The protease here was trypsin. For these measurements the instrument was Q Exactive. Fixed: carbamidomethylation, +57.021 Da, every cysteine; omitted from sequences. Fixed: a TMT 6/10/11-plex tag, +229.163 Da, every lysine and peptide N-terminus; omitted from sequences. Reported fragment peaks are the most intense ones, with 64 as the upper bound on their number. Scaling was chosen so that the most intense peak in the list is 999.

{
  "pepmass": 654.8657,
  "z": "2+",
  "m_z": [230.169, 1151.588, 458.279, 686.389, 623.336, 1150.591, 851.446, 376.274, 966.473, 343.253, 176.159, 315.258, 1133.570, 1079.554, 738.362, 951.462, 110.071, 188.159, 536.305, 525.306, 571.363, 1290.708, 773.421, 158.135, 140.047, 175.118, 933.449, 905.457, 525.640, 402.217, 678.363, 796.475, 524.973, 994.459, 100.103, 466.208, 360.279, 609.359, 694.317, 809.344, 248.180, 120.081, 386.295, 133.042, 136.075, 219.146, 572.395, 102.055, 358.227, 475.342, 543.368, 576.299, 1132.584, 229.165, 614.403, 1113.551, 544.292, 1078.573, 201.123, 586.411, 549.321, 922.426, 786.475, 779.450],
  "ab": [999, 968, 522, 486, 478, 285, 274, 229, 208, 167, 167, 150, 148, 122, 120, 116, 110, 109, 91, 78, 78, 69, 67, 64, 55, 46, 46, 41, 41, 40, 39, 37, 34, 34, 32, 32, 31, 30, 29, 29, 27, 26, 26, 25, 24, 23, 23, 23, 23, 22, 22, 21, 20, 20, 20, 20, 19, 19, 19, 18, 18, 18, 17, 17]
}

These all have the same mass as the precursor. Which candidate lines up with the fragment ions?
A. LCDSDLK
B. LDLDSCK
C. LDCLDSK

Option B: LDLDSCK.

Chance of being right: 99%
Ions assigned: 133.04 imm. C(cam), 230.17 intact tag, 315.26 a1, 343.25 b1, 376.27 y1, 458.28 b2, 536.31 y2, 543.37 a3, 571.36 b3, 623.34 y3, 686.39 b4, 738.36 y4, 773.42 b5, 851.45 y5, 905.46 a6, 933.45 b6, 966.47 y6